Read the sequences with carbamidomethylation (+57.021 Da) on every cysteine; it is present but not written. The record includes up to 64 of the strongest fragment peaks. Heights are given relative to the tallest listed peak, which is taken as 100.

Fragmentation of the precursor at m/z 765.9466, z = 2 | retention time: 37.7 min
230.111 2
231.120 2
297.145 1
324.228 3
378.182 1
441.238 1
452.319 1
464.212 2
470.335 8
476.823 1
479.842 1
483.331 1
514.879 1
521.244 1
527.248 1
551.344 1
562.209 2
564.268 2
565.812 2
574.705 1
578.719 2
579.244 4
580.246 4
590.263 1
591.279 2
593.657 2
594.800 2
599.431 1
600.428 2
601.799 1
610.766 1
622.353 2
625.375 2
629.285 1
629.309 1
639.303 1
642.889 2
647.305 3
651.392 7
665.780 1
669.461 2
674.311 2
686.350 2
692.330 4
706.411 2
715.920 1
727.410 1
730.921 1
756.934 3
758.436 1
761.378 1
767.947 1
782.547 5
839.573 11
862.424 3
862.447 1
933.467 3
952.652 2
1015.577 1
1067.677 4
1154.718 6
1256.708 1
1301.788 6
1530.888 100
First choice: TQFSDLGLAKPLLK
Reliability: 99%
Not ruled out: none close
Modifications: none; Mass error: -2.0 ppm; Explained intensity: 75%; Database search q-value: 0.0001; Source protein: DEAD-box ATP-dependent RNA helicase RhpA (CCNA_00878, A0A0H3C5T6); Precursor neutral mass: 1529.879 Da
Assigned peaks:
230.111 2 b2
231.120 2 n/a
297.145 1 n/a
324.228 3 internal PLL
378.182 1 n/a
441.238 1 n/a
452.319 1 y4-H2O
464.212 2 b4
470.335 8 y4
476.823 1 y9 2+
479.842 1 n/a
483.331 1 n/a
514.879 1 n/a
521.244 1 n/a
527.248 1 n/a
551.344 1 n/a
562.209 2 b5-NH3
564.268 2 n/a
565.812 2 n/a
574.705 1 n/a
578.719 2 n/a
579.244 4 b5
580.246 4 n/a
590.263 1 n/a
591.279 2 n/a
593.657 2 n/a
594.800 2 n/a
599.431 1 n/a
600.428 2 n/a
601.799 1 n/a
610.766 1 n/a
622.353 2 n/a
625.375 2 n/a
629.285 1 n/a
629.309 1 n/a
639.303 1 n/a
642.889 2 y12-NH3 2+
647.305 3 n/a
651.392 7 y12 2+
665.780 1 n/a
669.461 2 y6
674.311 2 b6-H2O
686.350 2 n/a
692.330 4 b6
706.411 2 y13-H2O 2+
715.920 1 n/a
727.410 1 n/a
730.921 1 n/a
756.934 3 prec-H2O 2+
758.436 1 n/a
761.378 1 n/a
767.947 1 n/a
782.547 5 y7
839.573 11 y8
862.424 3 b8
862.447 1 n/a
933.467 3 b9
952.652 2 y9
1015.577 1 n/a
1067.677 4 y10
1154.718 6 y11
1256.708 1 n/a
1301.788 6 y12
1530.888 100 prec

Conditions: The origin of the sample is Caulobacter vibrioides NA1000. Recorded for this sample: strain: NA1000; medium: PYE. Protease: trypsin. These spectra were measured on timsTOF Pro.